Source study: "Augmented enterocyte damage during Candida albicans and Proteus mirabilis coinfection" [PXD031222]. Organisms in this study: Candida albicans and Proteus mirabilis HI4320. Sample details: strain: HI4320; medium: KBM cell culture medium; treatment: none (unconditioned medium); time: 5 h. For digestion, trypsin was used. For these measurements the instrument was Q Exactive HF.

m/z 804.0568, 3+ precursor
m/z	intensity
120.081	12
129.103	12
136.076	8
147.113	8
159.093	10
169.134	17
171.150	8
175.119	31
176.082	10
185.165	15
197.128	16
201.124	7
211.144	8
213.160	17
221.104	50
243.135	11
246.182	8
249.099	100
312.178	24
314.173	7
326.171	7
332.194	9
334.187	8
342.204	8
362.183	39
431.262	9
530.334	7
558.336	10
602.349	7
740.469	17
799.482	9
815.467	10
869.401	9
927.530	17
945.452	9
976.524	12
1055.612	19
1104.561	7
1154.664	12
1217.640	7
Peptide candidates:
1) (pyro)-QHLFSIDDEQLRPYFPEHR	90%
Modified residues: cyclisation to pyroglutamate on the N-terminus
Theoretical neutral mass: 2409.1502 Da
Precursor error: -0.7 ppm
Matched intensity: 47%
Cleavages seen: 5 of 18
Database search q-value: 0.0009
Protein match: oligopeptidase A (prlC, B4F015)
Location: 343-361
Taxon: Proteus mirabilis
Observed mass: 2409.149 Da
Fragment annotation:
| m/z | ion |
|---|---|
| 120.08 | imm F |
| 136.08 | imm Y |
| 175.12 | y1 |
| 201.12 | int(SI) |
| 221.10 | a2 |
| 249.10 | b2 |
| 312.18 | y2 |
| 334.19 | a3 |
| 362.18 | b3 |
| 945.45 | y7 |